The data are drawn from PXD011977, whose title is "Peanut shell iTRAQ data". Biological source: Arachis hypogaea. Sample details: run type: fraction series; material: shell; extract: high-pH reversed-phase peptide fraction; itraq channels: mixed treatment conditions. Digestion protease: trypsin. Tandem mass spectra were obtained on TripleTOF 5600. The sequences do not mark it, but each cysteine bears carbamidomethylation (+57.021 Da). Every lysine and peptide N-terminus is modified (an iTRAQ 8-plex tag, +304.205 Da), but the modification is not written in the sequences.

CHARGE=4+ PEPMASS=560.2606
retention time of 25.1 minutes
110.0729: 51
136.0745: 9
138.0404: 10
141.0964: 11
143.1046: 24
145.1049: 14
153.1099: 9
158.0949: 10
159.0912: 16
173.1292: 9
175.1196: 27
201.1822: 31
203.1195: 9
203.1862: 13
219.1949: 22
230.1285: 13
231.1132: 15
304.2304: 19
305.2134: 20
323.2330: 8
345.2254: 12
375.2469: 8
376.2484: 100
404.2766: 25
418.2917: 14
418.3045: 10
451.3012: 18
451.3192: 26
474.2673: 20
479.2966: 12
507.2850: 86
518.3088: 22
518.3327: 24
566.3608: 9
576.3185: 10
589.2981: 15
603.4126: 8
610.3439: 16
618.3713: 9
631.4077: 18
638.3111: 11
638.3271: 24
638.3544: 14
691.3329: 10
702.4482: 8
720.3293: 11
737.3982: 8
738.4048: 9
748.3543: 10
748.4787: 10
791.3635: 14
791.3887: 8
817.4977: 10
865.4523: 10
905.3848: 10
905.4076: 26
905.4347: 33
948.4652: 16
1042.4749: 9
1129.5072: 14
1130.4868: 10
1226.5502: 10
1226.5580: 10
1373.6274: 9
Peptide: AMMVQFPSHNAMDEAVR, probability 99%
PTMs: only the fixed ones
Formula: C88[13C]7H152N27[15N]O28S3
Theoretical neutral mass: 2237.0698 Da
Cleavages seen: 15 of 16
Protein: Uncharacterized protein (Ahy_A10g047190, A0A445B1Y7)
Position in protein: 92-108
Precursor neutral mass: 2237.013 Da
Residues the ladder does not order: A15-V16
Assigned peaks: y1 (175.1196) | y3 (345.2254) | y4 (474.2673) | y5 (589.2981) | y6 (720.3293) | y7 (791.3635) | y8 (905.4076) | y9 (1042.4749) | y10 (1129.5072) | y11 (1226.5580) | y12 (1373.6274) | b1 (376.2484) | b2 (507.2850) | b3 (638.3271) | b4 (737.3982) | b5 (865.4523) | y1-NH3 (158.0949) | a2 (479.2966) | a3 (610.3439) | imm H (110.0729) | intact tag (305.2134)